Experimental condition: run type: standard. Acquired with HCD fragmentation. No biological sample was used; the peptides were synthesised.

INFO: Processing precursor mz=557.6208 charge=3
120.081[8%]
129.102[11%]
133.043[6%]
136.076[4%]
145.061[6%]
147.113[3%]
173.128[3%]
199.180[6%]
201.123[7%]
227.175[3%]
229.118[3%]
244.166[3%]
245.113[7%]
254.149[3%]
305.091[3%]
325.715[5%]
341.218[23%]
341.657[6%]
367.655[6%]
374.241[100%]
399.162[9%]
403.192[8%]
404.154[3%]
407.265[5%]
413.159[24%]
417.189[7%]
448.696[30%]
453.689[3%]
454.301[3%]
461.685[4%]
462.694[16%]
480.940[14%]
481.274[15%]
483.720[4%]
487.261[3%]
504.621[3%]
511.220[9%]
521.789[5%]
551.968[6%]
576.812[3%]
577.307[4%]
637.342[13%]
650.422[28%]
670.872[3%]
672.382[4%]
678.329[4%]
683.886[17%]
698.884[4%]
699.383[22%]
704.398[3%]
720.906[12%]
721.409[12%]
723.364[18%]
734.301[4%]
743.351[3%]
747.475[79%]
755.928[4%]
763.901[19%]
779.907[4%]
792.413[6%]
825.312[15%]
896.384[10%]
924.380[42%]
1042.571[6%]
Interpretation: SGC(cam)GRFC(cam)VPPVLPPK, 0.99
Mods: carbamidomethylation on C3 and carbamidomethylation on C7; Calculated monoisotopic mass: 1669.8433 Da; Mass error: -1.6 ppm; Backbone bonds with an ion: 10 of 14
Ion assignments:
120.081[8%] (F immonium)
129.102[11%] (y1-18)
133.043[6%] (C(cam) immonium)
136.076[4%] (unassigned)
145.061[6%] (b2)
147.113[3%] (y1)
173.128[3%] (unassigned)
199.180[6%] (unassigned)
201.123[7%] (unassigned)
227.175[3%] (unassigned)
229.118[3%] (unassigned)
244.166[3%] (y2)
245.113[7%] (unassigned)
254.149[3%] (unassigned)
305.091[3%] (b3)
325.715[5%] (y6^2+)
341.218[23%] (y3)
341.657[6%] (unassigned)
367.655[6%] (unassigned)
374.241[100%] (y7^2+)
399.162[9%] (unassigned)
403.192[8%] (unassigned)
404.154[3%] (b7-18^2+)
407.265[5%] (int. PPVL)
413.159[24%] (b7^2+)
417.189[7%] (unassigned)
448.696[30%] (unassigned)
453.689[3%] (b8-18^2+)
454.301[3%] (y4)
461.685[4%] (unassigned)
462.694[16%] (b8^2+)
480.940[14%] (unassigned)
481.274[15%] (unassigned)
483.720[4%] (unassigned)
487.261[3%] (unassigned)
504.621[3%] (unassigned)
511.220[9%] (b9^2+)
521.789[5%] (unassigned)
551.968[6%] (unassigned)
576.812[3%] (unassigned)
577.307[4%] (unassigned)
637.342[13%] (unassigned)
650.422[28%] (y6)
670.872[3%] (unassigned)
672.382[4%] (unassigned)
678.329[4%] (unassigned)
683.886[17%] (y12^2+)
698.884[4%] (unassigned)
699.383[22%] (unassigned)
704.398[3%] (unassigned)
720.906[12%] (unassigned)
721.409[12%] (unassigned)
723.364[18%] (unassigned)
734.301[4%] (unassigned)
743.351[3%] (unassigned)
747.475[79%] (y7)
755.928[4%] (unassigned)
763.901[19%] (y13^2+)
779.907[4%] (unassigned)
792.413[6%] (y14^2+)
825.312[15%] (b7)
896.384[10%] (a8)
924.380[42%] (b8)
1042.571[6%] (unassigned)